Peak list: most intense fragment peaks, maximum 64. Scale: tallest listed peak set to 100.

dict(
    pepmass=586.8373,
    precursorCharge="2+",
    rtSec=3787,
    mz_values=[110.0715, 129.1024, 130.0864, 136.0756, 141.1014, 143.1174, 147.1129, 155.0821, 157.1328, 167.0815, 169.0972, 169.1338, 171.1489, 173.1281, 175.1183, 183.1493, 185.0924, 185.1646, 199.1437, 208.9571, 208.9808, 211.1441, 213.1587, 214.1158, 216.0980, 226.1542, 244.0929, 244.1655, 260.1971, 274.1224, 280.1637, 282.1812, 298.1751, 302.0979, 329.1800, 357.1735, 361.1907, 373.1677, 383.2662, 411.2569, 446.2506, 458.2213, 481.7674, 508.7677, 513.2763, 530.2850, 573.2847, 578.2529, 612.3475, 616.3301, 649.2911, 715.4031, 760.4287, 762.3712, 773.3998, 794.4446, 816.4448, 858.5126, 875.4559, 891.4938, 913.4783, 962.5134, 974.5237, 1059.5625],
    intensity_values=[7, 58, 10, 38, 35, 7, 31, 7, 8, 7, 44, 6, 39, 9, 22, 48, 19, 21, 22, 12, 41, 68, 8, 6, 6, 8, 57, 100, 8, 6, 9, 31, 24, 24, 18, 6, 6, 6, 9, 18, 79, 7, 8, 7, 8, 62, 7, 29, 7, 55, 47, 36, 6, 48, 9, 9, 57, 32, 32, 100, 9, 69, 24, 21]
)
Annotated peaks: y(1) = 147.1129 | y(2) = 260.1971 | y(7) = 794.4446 | y(8) = 891.4938 | y(8)²⁺ = 446.2506 | y(9)²⁺ = 481.7674 | b(2) = 211.1441 | b(3) = 282.1812 | b(9) = 913.4783 | y(1)-H2O = 129.1024 | y(1)-NH3 = 130.0864 | a(2) = 183.1493 | immonium Y = 136.0756
Top candidate: LPAPSQYGVIK
How sure: 0.99
PTMs: none
Precursor error: -0.1 ppm
Intensity explained: 30%
Backbone bonds with an ion: 5 of 10
From protein: Lipoprotein (BSQ49_09415, A0A3S6QRN5)
Position in protein: 247-257
Species: Liquorilactobacillus hordei
Precursor neutral mass: 1171.660 Da
Likely co-fragmented peptide: GDALTVGSIDPK (2+), giving b(3) = 244.0929 | y(2) = 244.1655 | b(5) = 458.2213 | y(6) = 616.3301 | y(7) = 715.4031 | y(8) = 816.4448

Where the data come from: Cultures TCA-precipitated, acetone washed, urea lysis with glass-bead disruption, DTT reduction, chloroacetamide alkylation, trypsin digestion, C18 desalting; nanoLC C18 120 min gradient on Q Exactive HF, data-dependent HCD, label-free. Protease for the digest: trypsin. Note that the data were acquired on Q Exactive HF with HCD fragmentation.